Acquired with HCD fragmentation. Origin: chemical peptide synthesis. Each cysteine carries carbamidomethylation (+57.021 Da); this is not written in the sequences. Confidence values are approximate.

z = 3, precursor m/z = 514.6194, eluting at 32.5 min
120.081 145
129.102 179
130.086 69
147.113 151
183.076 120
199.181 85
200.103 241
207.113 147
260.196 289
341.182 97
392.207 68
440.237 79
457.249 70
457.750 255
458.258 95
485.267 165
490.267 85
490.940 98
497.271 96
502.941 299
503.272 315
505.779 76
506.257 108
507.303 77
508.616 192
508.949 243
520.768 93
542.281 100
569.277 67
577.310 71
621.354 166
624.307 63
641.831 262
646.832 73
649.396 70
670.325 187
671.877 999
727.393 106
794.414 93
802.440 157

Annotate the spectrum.
147.113,y1+
260.196,y2+
649.396,y5+
507.303,y8++
621.354,y10++
671.877,y11++
490.940,y12+++
200.103,b2+
520.768,b9++
577.310,b10++
641.831,b11++
129.102,y1-H2O+
130.086,y1-NH3+
727.393,y12-NH3++
183.076,b2-NH3+
508.616,prec-H2O+++
508.949,prec-NH3+++
120.081,immonium F

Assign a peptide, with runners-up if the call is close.
AQTLDRHAFLELK
Est. probability: 0.99